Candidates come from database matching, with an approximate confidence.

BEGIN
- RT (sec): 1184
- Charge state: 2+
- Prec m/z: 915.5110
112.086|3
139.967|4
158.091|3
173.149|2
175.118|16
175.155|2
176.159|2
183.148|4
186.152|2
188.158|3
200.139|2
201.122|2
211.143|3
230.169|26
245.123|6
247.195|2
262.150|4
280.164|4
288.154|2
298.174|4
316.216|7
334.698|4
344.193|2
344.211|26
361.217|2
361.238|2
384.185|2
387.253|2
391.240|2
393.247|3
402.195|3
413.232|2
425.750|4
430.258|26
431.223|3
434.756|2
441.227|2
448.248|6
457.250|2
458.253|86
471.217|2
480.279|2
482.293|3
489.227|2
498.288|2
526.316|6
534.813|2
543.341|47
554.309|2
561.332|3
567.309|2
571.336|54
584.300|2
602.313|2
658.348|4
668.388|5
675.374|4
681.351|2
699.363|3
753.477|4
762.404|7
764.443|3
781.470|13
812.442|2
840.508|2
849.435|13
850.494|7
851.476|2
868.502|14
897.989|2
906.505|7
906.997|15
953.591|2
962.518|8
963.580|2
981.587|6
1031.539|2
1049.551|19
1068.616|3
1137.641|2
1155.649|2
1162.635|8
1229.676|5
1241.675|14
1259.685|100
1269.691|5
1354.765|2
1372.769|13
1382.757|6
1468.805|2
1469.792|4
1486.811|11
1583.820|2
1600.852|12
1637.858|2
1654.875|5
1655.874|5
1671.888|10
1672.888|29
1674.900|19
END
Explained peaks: 175.118 [y1] | 262.150 [y2] | 361.217 [y3] | 448.248 [y4] | 561.332 [y5] | 675.374 [y6] | 762.404 [y7] | 849.435 [y8] | 962.518 [y9] | 1049.551 [y10] | 1162.635 [y11] | 1259.685 [y12] | 1372.769 [y13] | 1486.811 [y14] | 344.211 [b1] | 458.253 [b2] | 571.336 [b3] | 668.388 [b4] | 781.470 [b5] | 868.502 [b6] | 981.587 [b7] | 1068.616 [b8] | 1155.649 [b9] | 1269.691 [b10] | 1469.792 [b12] | 158.091 [y1-17] | 245.123 [y2-17] | 344.193 [y3-17] | 431.223 [y4-17] | 658.348 [y6-17] | 1031.539 [y10-18] | 1241.675 [y12-18] | 1354.765 [y13-18] | 1468.805 [y14-18] | 441.227 [b2-17] | 554.309 [b3-17] | 764.443 [b5-17] | 850.494 [b6-18] | 851.476 [b6-17] | 963.580 [b7-18] | 1137.641 [b9-18] | 316.216 [a1] | 430.258 [a2] | 543.341 [a3] | 753.477 [a5] | 840.508 [a6] | 953.591 [a7] | 906.505 [precursor-18^2] | 906.997 [precursor-17^2] | 183.148 [int. LP-28] | 201.122 [int. IS] | 211.143 [int. LP] | 280.164 [int. PIS-18] | 288.154 [int. SIS] | 298.174 [int. PIS] | 402.195 [int. ISSN] | 498.288 [int. PISIS] | 112.086 [R-17 immonium] | 230.169 [cleaved tag]
Peptide call: [+229.1629]-NNLPISISSNISVSR 99%
Elemental formula: C75[13C]4H137N22[15N]O26; Monoisotopic mass: 1829.0210 Da; Precursor mass error: -7.4 ppm; Intensity explained: 79%; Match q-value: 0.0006; Residues the ladder does not order: none

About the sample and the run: Digestion of the proteins employed trypsin. The fragmentation method was HCD.